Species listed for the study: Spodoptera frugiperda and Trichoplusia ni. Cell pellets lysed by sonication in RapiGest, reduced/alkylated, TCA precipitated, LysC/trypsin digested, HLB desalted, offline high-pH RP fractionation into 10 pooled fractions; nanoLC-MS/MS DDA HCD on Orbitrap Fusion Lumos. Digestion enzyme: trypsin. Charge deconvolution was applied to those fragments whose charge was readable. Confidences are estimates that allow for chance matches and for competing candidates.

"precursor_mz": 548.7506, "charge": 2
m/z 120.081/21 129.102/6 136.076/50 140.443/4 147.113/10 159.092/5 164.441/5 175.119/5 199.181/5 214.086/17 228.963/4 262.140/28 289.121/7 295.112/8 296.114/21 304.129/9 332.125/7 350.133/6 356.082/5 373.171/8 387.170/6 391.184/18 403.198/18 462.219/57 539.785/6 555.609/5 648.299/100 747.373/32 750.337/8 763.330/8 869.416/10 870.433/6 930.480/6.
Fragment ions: 129.102 (y1-H2O) | 136.076 (imm Y) | 147.113 (y1) | 159.092 (imm W) | 262.140 (y2) | 332.125 (b3-H2O) | 350.133 (b3) | 373.171 (y3-H2O) | 387.170 (internal WAE) | 391.184 (y3) | 462.219 (y4) | 648.299 (y5) | 747.373 (y6)
Ranked matches:
  EGYVWAEDK - 99%
Elemental formula: C50H69N11O17 | Calculated mass: 1095.4873 Da | Precursor error: -0.6 ppm | Intensity explained: 65% | Bond coverage: 6 of 8 | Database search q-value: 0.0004 | Neutral mass: 1095.487 Da | Residues the ladder does not order: E1-Y3